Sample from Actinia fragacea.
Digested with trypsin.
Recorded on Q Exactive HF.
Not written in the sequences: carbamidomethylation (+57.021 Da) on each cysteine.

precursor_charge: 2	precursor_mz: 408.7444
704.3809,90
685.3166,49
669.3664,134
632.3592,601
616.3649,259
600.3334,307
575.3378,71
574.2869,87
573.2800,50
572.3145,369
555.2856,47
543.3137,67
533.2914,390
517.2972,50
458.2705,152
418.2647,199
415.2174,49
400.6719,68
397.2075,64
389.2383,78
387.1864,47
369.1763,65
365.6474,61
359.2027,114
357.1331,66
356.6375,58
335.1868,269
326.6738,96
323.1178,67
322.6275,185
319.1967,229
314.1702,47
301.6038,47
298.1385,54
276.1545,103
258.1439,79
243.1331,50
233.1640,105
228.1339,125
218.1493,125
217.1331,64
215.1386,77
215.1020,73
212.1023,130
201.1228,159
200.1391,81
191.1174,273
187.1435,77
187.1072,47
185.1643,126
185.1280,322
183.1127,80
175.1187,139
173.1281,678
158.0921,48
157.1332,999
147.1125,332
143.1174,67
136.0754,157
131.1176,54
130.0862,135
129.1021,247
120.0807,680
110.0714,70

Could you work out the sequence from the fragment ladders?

The neutral mass of the precursor (m/z 408.7444, 2+) is 815.474 Da.

y series | from C-terminus | start H2O + H+ (19.018):
y1 147.1125: +128.0947 = K
y2 218.1493: +71.0368 = A
y3 319.1967: +101.0474 = T
y4 418.2647: +99.0680 = V
y5 533.2914: +115.0267 = D
y6 632.3592: +99.0678 = V
Remainder from the last y ion to MH+: 184.12 = a gap, perhaps A + L/I

From these steps alone: [gap 184.12]VDVTAK.

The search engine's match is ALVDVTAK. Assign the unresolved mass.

AL weighs 184.121, for the gap of 184.12.
Calculated mass 815.475 Da; observed 815.474 Da.

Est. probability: 99%
Annotated peaks: y1-H2O = 129.10, y1-NH3 = 130.09, y1 = 147.11, a2 = 157.13, b2 = 185.13, y2-H2O = 200.14, y2-NH3 = 201.12, y2 = 218.15, y5-H2O^2 = 258.14, internal-VDV = 314.17, y3 = 319.20, internal-DVTA = 387.19, internal-VDVT = 415.22, y4 = 418.26, y5 = 533.29, y6 = 632.36